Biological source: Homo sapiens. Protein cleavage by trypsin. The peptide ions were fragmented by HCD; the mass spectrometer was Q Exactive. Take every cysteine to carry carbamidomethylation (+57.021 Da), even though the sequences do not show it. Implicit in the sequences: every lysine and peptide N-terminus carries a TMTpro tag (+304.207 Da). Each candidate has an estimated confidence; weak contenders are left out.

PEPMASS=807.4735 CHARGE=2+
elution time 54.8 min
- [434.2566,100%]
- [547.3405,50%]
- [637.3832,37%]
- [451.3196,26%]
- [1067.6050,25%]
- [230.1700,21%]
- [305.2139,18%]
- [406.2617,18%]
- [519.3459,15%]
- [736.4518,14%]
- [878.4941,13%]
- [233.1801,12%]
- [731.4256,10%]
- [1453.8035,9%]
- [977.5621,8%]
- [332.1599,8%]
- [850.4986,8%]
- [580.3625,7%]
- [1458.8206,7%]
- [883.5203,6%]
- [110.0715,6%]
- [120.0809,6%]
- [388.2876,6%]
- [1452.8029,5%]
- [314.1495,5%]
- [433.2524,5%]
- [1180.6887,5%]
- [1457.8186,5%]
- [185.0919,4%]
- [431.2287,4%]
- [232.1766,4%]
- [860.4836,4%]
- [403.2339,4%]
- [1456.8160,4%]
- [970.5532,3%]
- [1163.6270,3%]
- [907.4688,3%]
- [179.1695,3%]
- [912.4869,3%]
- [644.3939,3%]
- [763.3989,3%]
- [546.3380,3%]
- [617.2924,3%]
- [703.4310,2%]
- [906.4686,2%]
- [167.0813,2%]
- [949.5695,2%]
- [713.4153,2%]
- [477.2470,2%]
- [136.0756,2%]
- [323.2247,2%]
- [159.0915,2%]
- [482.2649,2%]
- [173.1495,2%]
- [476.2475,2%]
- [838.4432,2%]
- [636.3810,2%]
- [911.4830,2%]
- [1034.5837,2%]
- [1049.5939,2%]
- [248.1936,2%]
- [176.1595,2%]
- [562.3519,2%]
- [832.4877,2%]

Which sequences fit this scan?
1) ELPSFVGEK (prob. 99%)

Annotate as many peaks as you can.
y1: 451.3196
y2: 580.3625
y3: 637.3832
y4: 736.4518
y5: 883.5203
y6: 970.5532
y7: 1067.6050
y8: 1180.6887
b1: 434.2566
b2: 547.3405
b3: 644.3939
b4: 731.4256
b5: 878.4941
b6: 977.5621
b7: 1034.5837
b8: 1163.6270
y2-H2O: 562.3519
y7-H2O: 1049.5939
b4-H2O: 713.4153
b5-H2O: 860.4836
a1: 406.2617
a2: 519.3459
a4: 703.4310
a5: 850.4986
a6: 949.5695
internal PS-H2O: 167.0813
internal PS: 185.0919
internal PSF-H2O: 314.1495
internal PSF: 332.1599
internal PSFV: 431.2287
internal PSFVGE: 617.2924
imm(F): 120.0809
whole tag: 305.2139

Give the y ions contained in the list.
y1, y2, y3, y4, y5, y6, y7 and y8.